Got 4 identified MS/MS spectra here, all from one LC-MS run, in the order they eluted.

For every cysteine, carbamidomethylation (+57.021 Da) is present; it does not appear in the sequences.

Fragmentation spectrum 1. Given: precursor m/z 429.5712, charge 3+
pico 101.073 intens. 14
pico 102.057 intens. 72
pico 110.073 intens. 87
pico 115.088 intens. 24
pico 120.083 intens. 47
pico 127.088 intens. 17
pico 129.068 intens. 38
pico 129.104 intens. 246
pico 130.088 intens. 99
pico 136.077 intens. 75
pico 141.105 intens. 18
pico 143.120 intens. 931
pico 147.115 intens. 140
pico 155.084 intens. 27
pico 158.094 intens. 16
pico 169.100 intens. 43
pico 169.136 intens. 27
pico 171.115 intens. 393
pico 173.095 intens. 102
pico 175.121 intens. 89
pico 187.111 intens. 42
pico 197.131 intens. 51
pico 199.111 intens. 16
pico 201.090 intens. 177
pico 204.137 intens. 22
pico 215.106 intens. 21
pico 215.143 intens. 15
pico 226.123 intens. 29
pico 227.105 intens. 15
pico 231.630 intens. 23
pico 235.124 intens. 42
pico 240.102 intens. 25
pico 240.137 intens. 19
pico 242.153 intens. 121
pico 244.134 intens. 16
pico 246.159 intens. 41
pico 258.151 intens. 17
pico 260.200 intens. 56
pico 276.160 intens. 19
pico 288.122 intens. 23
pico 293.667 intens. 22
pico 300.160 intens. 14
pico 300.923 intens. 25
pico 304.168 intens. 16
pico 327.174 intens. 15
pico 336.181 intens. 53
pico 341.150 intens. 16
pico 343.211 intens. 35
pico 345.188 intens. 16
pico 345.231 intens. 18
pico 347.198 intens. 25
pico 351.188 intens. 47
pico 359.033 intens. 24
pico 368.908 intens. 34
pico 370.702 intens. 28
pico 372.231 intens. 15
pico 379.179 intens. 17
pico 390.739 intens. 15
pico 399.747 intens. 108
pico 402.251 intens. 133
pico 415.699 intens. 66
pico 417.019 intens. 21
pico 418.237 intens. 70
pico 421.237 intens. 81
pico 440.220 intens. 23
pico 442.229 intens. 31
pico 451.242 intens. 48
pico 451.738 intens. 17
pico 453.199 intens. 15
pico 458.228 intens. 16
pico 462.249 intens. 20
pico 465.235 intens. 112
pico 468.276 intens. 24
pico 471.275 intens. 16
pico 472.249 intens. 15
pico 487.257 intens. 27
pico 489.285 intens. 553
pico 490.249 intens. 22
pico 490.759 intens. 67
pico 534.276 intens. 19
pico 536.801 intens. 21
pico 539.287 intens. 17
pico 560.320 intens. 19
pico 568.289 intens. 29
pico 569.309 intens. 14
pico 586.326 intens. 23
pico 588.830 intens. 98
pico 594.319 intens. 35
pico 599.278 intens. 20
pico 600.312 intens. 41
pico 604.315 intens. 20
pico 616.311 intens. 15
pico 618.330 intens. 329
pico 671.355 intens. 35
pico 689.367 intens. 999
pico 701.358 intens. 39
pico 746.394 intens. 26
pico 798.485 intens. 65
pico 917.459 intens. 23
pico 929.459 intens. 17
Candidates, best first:
1. VDKKDPWAAEK (probable)
Ions assigned:
  102.057 imm(E)
  129.104 y1-H2O
  130.088 y1-NH3
  147.115 y1
  187.111 a2
  215.106 b2
  258.151 y2-H2O
  276.160 y2
  293.667 b5²⁺
  347.198 y3
  351.188 y6²⁺
  418.237 y4
  462.249 b8-NH3²⁺
  536.801 y9²⁺
  569.309 b5-NH3
  586.326 b5
  594.319 y10²⁺
  604.315 y5
  701.358 y6
Apparently also in the isolation window: GIAESGVAR, 2+, precursor 430.24. Ions: b2 171.115, y1 175.121, b3 242.153, y2 246.159, y3 345.231, y4 402.251, b5 458.228, y5 489.285, y6 618.330, y7 689.367

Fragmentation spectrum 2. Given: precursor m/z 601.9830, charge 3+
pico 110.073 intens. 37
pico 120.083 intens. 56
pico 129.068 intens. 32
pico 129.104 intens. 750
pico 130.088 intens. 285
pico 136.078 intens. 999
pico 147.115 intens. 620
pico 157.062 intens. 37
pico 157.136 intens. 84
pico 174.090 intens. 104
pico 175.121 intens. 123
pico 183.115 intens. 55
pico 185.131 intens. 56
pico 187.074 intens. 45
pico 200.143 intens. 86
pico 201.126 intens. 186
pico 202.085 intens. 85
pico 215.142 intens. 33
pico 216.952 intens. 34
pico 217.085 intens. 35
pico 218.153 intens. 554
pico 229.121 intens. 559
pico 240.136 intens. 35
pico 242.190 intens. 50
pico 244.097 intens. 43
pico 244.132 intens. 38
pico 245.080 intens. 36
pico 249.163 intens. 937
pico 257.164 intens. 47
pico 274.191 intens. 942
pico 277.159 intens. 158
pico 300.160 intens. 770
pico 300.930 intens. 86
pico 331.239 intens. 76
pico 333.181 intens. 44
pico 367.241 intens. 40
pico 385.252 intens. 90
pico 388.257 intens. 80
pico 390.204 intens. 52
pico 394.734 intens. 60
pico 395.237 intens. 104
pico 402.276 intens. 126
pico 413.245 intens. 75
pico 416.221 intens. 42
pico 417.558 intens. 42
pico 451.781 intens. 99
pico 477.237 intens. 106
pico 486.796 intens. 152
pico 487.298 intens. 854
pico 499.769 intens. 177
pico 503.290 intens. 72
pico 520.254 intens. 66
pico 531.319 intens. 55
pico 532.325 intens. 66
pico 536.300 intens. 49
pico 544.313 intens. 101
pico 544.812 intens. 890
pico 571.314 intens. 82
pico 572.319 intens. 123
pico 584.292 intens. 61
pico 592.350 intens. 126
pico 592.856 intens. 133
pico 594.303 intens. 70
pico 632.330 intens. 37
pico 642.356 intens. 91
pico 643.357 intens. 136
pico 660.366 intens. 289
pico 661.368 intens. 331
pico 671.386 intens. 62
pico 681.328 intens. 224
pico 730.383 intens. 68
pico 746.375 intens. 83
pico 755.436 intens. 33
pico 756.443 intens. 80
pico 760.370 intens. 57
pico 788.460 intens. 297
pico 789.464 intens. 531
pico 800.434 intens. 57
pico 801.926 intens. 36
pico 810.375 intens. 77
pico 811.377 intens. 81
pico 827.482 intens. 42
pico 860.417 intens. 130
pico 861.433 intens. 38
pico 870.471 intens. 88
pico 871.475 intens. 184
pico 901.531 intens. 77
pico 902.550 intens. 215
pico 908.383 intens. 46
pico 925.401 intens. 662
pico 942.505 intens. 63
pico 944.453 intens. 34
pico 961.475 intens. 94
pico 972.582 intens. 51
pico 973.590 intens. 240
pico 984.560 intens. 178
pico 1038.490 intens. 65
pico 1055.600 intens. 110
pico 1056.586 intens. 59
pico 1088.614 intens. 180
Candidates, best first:
1. NSADKITLTNNEDGIAK (probable)
Ions assigned:
  129.104 y1-H2O
  130.088 y1-NH3
  147.115 y1
  174.090 a2
  200.143 y2-H2O
  201.126 y2-NH3
  202.085 b2
  218.153 y2
  331.239 y3
  388.257 y4
  503.290 y5
  632.330 y6
  730.383 b7
  746.375 y7
  801.926 y15²⁺
  860.417 y8
  944.453 y9-NH3
  961.475 y9
Apparently also in the isolation window: IDALKEEALAK, 2+, precursor 600.85. Ions: b2 229.121, b3 300.160, y4 402.276, b4 413.245, y5 531.319, y6 660.366, y7 788.460, b8 870.471, y9 972.582

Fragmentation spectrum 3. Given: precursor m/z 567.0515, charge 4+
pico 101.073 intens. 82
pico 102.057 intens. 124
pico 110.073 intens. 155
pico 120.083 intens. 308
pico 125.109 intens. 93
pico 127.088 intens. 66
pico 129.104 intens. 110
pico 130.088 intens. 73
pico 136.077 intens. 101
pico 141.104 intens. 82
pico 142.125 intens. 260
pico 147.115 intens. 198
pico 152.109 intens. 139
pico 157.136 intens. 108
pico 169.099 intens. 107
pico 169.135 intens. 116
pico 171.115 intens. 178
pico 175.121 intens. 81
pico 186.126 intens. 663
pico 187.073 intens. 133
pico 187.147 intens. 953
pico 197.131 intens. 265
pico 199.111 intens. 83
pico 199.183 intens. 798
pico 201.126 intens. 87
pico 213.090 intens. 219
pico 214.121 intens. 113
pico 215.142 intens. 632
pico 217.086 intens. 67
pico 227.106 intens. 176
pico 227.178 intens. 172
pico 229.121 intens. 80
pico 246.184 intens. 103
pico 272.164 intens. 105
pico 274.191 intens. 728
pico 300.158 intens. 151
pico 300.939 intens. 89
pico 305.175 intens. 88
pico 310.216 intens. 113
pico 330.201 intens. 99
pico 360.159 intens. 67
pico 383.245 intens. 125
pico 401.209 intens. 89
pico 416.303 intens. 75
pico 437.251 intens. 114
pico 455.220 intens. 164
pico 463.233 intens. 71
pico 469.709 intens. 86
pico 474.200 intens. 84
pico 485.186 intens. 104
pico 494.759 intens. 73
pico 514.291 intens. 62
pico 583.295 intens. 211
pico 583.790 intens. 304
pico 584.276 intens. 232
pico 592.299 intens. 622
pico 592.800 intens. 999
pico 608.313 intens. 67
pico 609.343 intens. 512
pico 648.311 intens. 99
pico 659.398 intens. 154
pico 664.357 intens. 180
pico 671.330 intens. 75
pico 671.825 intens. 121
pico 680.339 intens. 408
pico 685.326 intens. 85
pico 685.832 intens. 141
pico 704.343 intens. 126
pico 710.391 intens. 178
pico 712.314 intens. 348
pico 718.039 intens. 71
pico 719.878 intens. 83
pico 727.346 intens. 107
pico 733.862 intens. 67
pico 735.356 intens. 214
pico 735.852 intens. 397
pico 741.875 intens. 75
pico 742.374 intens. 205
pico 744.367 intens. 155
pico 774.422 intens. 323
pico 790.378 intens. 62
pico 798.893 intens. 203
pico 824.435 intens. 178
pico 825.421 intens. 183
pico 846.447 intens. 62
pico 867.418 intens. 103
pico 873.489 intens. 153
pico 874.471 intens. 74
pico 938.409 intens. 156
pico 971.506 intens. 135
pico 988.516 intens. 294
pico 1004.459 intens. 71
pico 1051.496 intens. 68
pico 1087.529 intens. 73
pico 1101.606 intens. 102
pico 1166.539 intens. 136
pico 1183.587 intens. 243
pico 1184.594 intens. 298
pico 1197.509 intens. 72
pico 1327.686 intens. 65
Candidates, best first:
1. IISEMHVQPEIDVDNEIRK (secure)
Ions assigned:
  101.073 imm(Q)
  102.057 imm(E)
  110.073 imm(H)
  129.104 y1-H2O
  130.088 y1-NH3
  147.115 y1
  152.109 y2²⁺
  199.183 a2
  227.178 b2
  330.201 y5²⁺
  416.303 y3
  437.251 y7²⁺
  494.759 y8²⁺
  608.313 y15³⁺
  659.398 y5
  664.357 y11²⁺
  680.339 y17³⁺
  718.039 y18³⁺
  719.878 y12-NH3²⁺
  774.422 y6
  846.447 y14²⁺
  873.489 y7
  971.506 y8-NH3
  988.516 y8
  1101.606 y9
  1327.686 y11
Apparently also in the isolation window: LTLGEPDFNTPEHVK, 3+, precursor 566.30. Ions: b2 215.142, y2 246.184, y3 383.245, b5 514.291, y5 609.343, y6 710.391, y7 824.435, y10 1183.587

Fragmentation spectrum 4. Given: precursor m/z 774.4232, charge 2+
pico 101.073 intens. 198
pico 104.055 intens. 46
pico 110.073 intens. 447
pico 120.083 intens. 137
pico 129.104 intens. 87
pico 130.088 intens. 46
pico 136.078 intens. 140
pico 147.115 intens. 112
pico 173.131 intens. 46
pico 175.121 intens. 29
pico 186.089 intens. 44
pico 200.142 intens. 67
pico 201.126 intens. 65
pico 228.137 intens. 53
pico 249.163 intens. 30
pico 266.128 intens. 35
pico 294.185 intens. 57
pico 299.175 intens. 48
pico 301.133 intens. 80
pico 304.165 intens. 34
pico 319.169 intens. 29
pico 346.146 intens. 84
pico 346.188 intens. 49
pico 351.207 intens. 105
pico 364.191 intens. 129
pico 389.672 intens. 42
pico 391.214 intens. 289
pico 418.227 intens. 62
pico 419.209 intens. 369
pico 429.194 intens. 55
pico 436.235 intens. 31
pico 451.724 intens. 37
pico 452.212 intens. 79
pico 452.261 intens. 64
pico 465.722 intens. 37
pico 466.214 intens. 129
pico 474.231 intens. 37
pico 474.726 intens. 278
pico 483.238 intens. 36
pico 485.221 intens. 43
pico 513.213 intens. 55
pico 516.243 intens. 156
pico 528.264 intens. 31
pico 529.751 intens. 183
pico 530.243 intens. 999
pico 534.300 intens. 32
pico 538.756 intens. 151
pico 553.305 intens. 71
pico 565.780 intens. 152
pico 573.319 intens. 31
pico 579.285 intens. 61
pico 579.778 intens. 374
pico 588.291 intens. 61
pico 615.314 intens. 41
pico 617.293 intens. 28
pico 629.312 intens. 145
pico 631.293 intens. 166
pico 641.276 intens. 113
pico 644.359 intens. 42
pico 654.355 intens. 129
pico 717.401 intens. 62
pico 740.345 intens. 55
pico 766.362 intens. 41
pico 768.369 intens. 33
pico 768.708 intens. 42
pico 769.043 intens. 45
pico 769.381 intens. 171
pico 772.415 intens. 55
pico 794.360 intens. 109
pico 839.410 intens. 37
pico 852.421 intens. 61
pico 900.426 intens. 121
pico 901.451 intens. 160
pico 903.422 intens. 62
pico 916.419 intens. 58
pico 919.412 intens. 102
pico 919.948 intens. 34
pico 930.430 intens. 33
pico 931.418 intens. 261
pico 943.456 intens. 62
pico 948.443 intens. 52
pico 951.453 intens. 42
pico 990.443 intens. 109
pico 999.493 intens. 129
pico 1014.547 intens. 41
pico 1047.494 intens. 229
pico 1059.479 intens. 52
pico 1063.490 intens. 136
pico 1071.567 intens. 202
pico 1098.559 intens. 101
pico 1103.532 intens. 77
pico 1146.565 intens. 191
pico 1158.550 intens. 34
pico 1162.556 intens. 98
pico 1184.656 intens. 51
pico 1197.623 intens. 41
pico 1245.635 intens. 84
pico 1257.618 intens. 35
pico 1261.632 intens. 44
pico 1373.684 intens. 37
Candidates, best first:
1. SLYLGIEQAQVGNR (probable)
Ions assigned:
  101.073 imm(Q)
  136.078 imm(Y)
  173.131 a2
  175.121 y1
  201.126 b2
  346.188 y3
  364.191 b3
  534.300 b5
  573.319 y5
  644.359 y6
  772.415 y7
  1014.547 y9
  1071.567 y10
  1184.656 y11

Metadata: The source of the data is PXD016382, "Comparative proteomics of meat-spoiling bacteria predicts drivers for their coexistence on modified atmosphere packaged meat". Experimental condition: material: bacterial cells; medium: meat simulation medium; time: exponential growth phase. Digested with trypsin. The peptide ions were fragmented by HCD; the mass spectrometer was Q Exactive HF-X.